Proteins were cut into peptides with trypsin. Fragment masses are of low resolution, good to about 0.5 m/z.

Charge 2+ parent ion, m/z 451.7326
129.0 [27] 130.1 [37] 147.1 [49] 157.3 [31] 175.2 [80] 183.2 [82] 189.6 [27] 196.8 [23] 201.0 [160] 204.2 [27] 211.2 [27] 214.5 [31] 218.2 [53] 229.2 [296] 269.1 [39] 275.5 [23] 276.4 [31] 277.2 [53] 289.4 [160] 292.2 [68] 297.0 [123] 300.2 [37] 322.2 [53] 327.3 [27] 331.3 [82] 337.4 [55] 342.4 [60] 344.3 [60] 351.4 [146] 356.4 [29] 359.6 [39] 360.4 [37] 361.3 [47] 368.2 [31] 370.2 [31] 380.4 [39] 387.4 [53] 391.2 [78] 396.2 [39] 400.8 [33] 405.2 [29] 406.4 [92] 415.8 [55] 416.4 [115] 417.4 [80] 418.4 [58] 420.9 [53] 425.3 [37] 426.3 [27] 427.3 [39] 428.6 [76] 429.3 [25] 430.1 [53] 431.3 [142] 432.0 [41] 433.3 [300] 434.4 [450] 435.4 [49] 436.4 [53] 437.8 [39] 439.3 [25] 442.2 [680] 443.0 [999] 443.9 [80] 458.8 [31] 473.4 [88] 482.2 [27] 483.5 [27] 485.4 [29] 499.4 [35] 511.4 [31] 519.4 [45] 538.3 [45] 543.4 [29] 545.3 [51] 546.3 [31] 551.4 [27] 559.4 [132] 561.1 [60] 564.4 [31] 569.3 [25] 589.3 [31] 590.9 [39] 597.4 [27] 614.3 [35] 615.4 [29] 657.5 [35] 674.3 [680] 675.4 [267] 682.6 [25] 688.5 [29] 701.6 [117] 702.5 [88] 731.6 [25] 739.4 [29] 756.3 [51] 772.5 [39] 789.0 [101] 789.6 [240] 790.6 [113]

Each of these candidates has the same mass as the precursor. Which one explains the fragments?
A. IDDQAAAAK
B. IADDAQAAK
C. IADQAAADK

IDDQAAAAK, candidate A. Tally of matched b and y ions: 14 for A, 9 for B and 7 for C.

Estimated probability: 99%
Labelled peaks: y1 (147.1) | a2 or y2-NH3 (201.0) | b2-H2O (211.2) | y2 (218.2) | b2 (229.2) | y3 (289.4) | b3 (344.3) | y5 (431.3) | precursor-H2O++ (443.0) | b5 (543.4) | y6 (559.4) | b6 (614.3) | y7 (674.3) | y7 M+1 (675.4) | y8 (789.6) | y8 M+1 (790.6)